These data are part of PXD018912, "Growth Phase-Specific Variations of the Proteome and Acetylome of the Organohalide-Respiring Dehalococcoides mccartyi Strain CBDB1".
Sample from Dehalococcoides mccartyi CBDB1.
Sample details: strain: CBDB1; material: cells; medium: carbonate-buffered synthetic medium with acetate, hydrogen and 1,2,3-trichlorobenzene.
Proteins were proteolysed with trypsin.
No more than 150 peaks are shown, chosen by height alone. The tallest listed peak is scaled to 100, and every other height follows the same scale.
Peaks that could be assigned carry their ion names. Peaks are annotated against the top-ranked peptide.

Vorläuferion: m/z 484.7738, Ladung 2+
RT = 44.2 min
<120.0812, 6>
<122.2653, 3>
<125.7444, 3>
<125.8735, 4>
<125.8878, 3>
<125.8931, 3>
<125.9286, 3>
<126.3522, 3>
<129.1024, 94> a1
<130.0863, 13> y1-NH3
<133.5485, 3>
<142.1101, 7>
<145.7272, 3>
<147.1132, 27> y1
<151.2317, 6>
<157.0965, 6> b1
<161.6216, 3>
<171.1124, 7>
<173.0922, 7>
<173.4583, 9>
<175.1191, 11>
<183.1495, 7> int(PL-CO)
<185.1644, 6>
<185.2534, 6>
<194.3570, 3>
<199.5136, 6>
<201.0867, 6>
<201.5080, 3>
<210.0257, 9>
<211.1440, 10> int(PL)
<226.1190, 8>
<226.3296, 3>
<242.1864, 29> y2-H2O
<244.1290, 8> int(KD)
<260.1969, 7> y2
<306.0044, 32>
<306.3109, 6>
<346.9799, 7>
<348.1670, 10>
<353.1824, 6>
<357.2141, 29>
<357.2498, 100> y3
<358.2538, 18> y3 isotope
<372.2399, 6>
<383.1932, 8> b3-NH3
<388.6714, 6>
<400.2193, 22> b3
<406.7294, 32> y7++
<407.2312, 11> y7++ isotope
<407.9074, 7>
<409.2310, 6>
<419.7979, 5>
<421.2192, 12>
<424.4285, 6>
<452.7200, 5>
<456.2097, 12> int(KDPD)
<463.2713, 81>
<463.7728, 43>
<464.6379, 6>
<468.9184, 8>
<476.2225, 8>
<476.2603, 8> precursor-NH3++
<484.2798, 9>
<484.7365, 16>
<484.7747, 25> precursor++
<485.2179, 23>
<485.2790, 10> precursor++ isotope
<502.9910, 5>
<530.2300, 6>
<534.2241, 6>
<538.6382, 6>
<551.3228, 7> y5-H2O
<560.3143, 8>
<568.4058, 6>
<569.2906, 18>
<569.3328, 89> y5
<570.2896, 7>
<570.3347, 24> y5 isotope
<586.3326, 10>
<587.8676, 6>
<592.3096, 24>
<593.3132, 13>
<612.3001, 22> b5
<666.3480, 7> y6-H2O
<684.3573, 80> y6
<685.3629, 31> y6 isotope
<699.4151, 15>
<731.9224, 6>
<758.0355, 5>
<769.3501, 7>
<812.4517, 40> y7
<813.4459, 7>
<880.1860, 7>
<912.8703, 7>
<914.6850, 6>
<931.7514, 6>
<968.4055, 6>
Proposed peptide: (carb)-IKDPDPLK
P(correct): 90%
Precursor mass error: -0.8 ppm
Intensity explained: 53%
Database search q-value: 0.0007
Order not fixed by the main ion series: P4-D5